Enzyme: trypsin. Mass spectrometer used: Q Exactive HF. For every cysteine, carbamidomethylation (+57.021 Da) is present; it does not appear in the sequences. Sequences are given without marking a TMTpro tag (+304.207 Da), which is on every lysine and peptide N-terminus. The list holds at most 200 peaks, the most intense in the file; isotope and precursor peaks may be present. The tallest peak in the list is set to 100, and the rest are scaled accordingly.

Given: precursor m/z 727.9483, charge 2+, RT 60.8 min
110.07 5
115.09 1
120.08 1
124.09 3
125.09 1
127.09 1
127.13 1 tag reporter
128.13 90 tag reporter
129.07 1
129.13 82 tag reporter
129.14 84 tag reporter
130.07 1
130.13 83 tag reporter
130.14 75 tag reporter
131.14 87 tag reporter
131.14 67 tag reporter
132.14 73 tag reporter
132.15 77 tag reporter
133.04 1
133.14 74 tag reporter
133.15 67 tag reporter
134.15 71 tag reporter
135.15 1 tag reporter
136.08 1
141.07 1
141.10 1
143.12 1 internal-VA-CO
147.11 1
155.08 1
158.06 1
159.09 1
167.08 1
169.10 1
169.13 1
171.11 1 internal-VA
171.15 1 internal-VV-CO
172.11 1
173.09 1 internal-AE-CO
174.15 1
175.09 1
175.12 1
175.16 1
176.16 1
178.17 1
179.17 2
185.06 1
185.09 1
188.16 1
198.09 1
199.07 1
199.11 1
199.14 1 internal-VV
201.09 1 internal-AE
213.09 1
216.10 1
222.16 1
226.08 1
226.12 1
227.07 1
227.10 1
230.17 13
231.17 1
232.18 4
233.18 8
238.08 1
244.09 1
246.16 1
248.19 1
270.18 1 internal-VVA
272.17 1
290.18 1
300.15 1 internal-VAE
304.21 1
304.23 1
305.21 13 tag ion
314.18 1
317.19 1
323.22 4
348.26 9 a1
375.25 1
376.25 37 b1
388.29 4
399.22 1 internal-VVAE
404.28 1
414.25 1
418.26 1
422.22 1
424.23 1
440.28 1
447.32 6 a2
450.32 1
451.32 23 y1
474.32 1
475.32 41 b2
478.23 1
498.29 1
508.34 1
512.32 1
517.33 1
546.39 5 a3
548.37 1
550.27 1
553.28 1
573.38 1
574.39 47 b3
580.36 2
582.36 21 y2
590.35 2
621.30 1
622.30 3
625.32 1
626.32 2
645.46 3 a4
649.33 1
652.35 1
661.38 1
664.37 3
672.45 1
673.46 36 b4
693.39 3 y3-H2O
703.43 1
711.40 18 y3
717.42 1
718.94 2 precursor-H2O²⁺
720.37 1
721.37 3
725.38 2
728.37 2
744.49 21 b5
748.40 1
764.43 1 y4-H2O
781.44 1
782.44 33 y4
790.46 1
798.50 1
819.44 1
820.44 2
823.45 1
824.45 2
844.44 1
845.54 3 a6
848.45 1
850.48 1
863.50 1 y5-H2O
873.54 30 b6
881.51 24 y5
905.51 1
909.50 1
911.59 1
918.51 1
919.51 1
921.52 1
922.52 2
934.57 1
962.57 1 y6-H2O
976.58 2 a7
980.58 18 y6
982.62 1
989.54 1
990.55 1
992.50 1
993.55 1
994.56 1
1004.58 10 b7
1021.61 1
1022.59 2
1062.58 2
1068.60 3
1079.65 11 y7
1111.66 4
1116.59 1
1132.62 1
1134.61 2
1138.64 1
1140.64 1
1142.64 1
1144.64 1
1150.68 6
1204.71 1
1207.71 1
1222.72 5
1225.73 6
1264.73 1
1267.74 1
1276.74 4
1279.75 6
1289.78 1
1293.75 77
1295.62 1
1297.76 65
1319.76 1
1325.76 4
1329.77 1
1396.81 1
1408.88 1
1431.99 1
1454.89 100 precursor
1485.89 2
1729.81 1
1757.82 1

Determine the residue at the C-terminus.
Lysine, i.e. K.

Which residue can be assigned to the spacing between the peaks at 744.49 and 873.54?
Observed 129.05, residue mass 129.04, matched to glutamate (E).

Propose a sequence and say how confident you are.
AVVVAEMK 0.99

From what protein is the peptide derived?
Argininosuccinate lyase (Asl, P20673), residues 394 to 401.